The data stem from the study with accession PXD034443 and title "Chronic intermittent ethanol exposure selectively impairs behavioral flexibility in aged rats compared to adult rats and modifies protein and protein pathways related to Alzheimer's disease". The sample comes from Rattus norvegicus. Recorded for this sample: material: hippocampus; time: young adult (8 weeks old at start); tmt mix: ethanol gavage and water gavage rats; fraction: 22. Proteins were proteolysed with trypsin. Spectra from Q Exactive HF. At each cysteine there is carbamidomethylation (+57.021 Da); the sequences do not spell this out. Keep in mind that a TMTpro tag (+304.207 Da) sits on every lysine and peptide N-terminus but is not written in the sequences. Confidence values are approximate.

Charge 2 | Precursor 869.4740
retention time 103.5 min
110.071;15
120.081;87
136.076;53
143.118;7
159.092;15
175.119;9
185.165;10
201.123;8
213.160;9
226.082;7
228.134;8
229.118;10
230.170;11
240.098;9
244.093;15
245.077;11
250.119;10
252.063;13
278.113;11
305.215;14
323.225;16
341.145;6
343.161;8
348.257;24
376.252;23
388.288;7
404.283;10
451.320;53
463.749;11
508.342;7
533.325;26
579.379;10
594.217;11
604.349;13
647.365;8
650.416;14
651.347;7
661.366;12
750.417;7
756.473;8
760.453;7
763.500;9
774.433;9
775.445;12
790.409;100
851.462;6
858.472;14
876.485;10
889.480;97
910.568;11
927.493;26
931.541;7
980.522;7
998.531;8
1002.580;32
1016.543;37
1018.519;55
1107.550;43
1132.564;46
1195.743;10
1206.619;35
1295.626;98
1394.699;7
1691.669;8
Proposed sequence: APMGEVENYVIVL
Est. probability: 0.99
Next best: none close
Molecular formula: C73[13C]7H129N15[15N]2O23S | Mass error: -0.5 ppm | Explained intensity: 47% | Backbone bonds with an ion: 9 of 12 | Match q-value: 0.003 | From protein: Tenascin-R (Tnr, Q05546) | Organism: Rattus norvegicus | Precursor neutral mass: 1736.933 Da | Peptide ends: one end was not made by the enzyme | Residues whose order the peaks leave open: P2-M3, I11-L13
Matched peaks:
ion	m/z
immonium Y	136.076
internal EV-CO	201.123
y2-H2O	213.160
internal EN-H2O	226.082
internal EV	229.118
internal EN	244.093
internal NY-CO	250.119
internal NY	278.113
cleaved tag	305.215
internal VEN	343.161
a1	348.257
b1	376.252
b3	604.349
b4	661.366
b5	790.409
b6	889.480
b7	1018.519
b8	1132.564
b9	1295.626
b10	1394.699